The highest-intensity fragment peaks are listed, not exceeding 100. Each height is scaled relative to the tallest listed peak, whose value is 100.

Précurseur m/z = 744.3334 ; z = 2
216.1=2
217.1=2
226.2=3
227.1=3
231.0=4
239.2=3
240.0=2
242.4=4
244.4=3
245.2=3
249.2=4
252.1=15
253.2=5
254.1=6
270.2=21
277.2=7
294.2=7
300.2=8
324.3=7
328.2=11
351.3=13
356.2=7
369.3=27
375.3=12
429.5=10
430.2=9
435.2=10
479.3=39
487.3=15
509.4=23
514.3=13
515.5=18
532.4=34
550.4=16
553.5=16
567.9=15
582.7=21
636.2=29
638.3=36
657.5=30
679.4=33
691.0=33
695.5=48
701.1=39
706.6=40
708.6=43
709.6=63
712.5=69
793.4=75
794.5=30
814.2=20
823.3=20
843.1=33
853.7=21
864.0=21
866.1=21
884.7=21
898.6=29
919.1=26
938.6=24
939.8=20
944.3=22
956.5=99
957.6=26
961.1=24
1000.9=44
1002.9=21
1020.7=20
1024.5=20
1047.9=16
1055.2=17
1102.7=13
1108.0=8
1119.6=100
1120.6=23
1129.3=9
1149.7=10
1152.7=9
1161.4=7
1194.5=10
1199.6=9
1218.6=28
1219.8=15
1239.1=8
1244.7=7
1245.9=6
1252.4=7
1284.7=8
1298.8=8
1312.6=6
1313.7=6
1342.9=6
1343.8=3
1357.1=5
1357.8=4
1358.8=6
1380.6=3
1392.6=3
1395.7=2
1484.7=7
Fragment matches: y4 (479.3), y5 +A (550.4), y6 +E (679.4), y7 +N (793.4), y8 +Y (956.5), y9 +Y (1119.6), y10 +V (1218.6), b2 +(+42.01)-IN (270.2), b3 +V (369.3), b4 +Y (532.4), b5 +Y (695.5), b7 +NE (938.6), b11 (1313.7), y3-17 (375.3), b2-18 (252.1), b3-18 (351.3), b4-18 (514.3), b4-17 (515.5), y7 isotope (794.5), y8 isotope (957.6), y9 isotope (1120.6)
Shortlist:
* (+42.01)-INVYYNEASC(+57.02)GR: likely

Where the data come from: organism=Arabidopsis thaliana. Protease used: trypsin. Mass spectrometer: LTQ Orbitrap Velos. MS2 resolution: low (0.5 m/z tolerance).